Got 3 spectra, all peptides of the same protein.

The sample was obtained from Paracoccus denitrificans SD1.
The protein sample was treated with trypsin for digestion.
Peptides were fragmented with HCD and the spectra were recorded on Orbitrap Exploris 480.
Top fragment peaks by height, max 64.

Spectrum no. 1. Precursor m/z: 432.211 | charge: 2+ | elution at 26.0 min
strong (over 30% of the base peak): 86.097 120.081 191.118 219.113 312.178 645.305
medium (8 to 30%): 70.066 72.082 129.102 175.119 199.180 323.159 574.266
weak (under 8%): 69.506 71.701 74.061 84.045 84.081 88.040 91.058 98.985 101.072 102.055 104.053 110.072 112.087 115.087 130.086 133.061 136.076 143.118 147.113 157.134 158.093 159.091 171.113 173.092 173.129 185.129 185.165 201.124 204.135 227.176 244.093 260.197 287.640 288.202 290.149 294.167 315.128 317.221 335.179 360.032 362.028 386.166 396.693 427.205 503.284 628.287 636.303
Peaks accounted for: [(175.119, "y1 +R"), (312.178, "y2 +H"), (427.205, "y3 +D"), (287.640, "y4++ +F"), (645.305, "y5 +A"), (323.159, "y5++"), (396.693, "y6++ +F"), (219.113, "b2 +AF"), (290.149, "b3 +A"), (158.093, "y1-NH3"), (294.167, "y2-H2O"), (628.287, "y5-NH3"), (191.118, "a2"), (88.040, "immonium D"), (110.072, "immonium H"), (112.087, "immonium R-NH3"), (120.081, "immonium F")]
Suggested sequence: AFAFDHR [firm, 99%]

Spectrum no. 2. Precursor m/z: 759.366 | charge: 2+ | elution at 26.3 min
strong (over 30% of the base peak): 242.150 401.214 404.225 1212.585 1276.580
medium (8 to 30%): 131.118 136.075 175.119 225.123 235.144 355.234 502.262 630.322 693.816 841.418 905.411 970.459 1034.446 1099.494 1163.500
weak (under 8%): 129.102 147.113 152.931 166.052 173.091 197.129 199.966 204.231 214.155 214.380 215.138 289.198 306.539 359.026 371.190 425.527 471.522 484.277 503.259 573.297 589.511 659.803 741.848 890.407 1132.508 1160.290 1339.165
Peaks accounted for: [(175.119, "y1 +R"), (401.214, "y3 +PE"), (502.262, "y4 +T"), (573.297, "y5 +A"), (630.322, "y6 +G"), (905.411, "y8 +M[+15.9949]Q"), (1163.500, "y10 +EE"), (1276.580, "y11 +L"), (242.150, "b2 +IQ"), (355.234, "b3 +L"), (484.277, "b4 +E"), (841.418, "y8-CH4SO"), (970.459, "y9-CH4SO"), (1099.494, "y10-CH4SO"), (1212.585, "y11-CH4SO"), (693.816, "y12-H2O++"), (225.123, "b2-NH3"), (214.155, "a2"), (173.091, "internal AT"), (371.190, "internal QLE")]
Suggested sequence: IQLEEM[+15.9949]QGATPER [firm, 99%]

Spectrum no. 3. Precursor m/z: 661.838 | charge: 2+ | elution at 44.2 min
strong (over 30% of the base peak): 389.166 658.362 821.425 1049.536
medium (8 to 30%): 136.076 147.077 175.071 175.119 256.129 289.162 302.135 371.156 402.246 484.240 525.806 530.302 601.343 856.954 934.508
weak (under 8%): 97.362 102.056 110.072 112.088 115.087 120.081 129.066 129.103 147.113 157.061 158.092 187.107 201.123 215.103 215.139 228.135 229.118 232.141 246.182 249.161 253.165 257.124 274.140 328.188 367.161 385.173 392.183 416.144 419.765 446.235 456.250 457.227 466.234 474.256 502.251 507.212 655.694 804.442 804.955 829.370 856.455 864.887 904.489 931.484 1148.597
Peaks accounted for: [(175.119, "y1 +R"), (232.141, "y2 +G"), (289.162, "y3 +G"), (402.246, "y4 +I"), (530.302, "y5 +Q"), (601.343, "y6 +A"), (658.362, "y7 +G"), (821.425, "y8 +Y"), (934.508, "y9 +L"), (1049.536, "y10 +D"), (1148.597, "y11 +V"), (175.071, "b2 +SS"), (274.140, "b3 +V"), (389.166, "b4 +D"), (502.251, "b5 +L"), (158.092, "y1-NH3"), (157.061, "b2-H2O"), (256.129, "b3-H2O"), (371.156, "b4-H2O"), (484.240, "b5-H2O"), (147.077, "a2"), (474.256, "a5"), (129.066, "internal GA"), (187.107, "internal SV"), (201.123, "internal DL-CO"), (215.103, "internal VD"), (228.135, "internal IGG"), (229.118, "internal DL"), (257.124, "internal GAQ"), (302.135, "internal SVD"), (328.188, "internal VDL"), (392.183, "internal DLY"), (112.088, "immonium R-NH3"), (136.076, "immonium Y")]
Suggested sequence: SSVDLYGAQIGGR [firm, 99%]

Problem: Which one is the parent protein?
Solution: 5-dehydro-2-deoxygluconokinase (Pden_1676, A1B2M9).

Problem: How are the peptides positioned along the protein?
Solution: SSVDLYGAQIGGR (13-25), AFAFDHR (361-367), IQLEEMQGATPER (368-380).

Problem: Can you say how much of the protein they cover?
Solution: Residues covered: 33; residues in the protein: 635; coverage: 5%.